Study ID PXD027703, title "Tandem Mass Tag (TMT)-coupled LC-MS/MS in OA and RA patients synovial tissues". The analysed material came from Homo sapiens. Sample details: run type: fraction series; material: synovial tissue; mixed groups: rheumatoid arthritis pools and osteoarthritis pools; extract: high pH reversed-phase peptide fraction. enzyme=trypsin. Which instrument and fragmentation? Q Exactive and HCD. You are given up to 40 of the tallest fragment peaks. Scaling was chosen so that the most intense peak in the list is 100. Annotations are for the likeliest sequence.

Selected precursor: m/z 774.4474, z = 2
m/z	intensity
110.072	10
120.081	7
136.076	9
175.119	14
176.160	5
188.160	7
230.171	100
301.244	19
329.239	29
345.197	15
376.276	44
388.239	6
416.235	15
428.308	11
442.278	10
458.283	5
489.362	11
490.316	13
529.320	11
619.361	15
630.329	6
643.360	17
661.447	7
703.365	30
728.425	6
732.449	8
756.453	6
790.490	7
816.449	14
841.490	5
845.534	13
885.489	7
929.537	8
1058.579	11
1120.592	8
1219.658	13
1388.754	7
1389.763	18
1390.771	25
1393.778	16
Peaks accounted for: 376.276 is y1 +K[+229.1629], 490.316 is y2 +N, 619.361 is y3 +E, 732.449 is y4 +I, 845.534 is y5 +L, 1120.592 is y7 +C[+57.0215]D, 1219.658 is y8 +V, 329.239 is b1 +[+229.1629]-V, 428.308 is b2 +V, 703.365 is b4 +C[+57.0215]D, 816.449 is b5 +L, 929.537 is b6 +I, 1058.579 is b7 +E, 301.244 is a1, 230.171 is intact tag
Sequences that fit:
#1 [+229.1629]-VVC[+57.0215]DLIENK[+229.1629]	0.99
Mods: a TMT 6/10/11-plex tag on the N-terminus, carbamidomethylation on C3 and a TMT 6/10/11-plex tag on K9
Chemical formula: C62[13C]8H120N14[15N]2O20S
Calculated mass: 1546.8795 Da
Precursor error: +0.5 ppm
Explained intensity: 57%
Bonds covered: 7 of 8
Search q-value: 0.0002
Organism: Homo sapiens
Measured neutral mass: 1546.880 Da
Order not shown by the fragments: C3-D4